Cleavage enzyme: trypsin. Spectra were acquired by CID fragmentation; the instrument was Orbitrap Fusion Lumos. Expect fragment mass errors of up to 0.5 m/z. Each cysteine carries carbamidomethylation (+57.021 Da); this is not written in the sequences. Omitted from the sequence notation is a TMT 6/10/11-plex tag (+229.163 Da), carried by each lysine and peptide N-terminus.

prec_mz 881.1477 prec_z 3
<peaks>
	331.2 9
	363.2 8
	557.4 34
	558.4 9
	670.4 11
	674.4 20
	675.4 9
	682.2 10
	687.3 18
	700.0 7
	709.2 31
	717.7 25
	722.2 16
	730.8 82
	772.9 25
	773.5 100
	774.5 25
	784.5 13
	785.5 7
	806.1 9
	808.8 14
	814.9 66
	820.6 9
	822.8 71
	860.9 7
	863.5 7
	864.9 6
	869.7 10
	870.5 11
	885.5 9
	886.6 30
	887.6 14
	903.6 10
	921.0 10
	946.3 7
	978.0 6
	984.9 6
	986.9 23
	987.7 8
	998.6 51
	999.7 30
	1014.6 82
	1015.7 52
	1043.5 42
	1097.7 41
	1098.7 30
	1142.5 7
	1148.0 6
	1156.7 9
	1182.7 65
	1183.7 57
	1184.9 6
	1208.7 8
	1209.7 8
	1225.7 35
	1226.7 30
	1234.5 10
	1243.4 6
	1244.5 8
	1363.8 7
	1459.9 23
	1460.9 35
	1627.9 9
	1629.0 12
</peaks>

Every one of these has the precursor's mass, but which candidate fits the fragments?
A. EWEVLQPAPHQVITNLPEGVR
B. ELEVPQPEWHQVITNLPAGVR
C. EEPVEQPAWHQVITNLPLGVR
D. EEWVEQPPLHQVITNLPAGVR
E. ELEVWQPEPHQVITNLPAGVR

A - EWEVLQPAPHQVITNLPEGVR.

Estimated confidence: 0.99
Peaks accounted for: {"y3": 331.2, "y5": 557.4, "y5 isotope": 558.4, "y6": 670.4, "b3": 674.4, "b3 isotope": 675.4, "y12++": 682.2, "b10++": 709.2, "y13++": 730.8, "b11++": 772.9, "b4": 773.5, "b4 isotope": 774.5, "y7": 784.5, "y7 isotope": 785.5, "y15++": 814.9, "b12++": 822.8, "y16-H2O++": 869.7, "y8": 885.5, "b5": 886.6, "b5 isotope": 887.6, "y18++": 984.9, "b15++": 986.9, "y9": 998.6, "y9 isotope": 999.7, "b6": 1014.6, "b6 isotope": 1015.7, "b16++": 1043.5, "y10": 1097.7, "y10 isotope": 1098.7, "y20++": 1142.5, "b8": 1182.7, "b8 isotope": 1183.7, "y11-NH3": 1208.7, "y11": 1225.7, "y11 isotope": 1226.7, "b20++": 1234.5, "y13": 1459.9, "y15": 1627.9}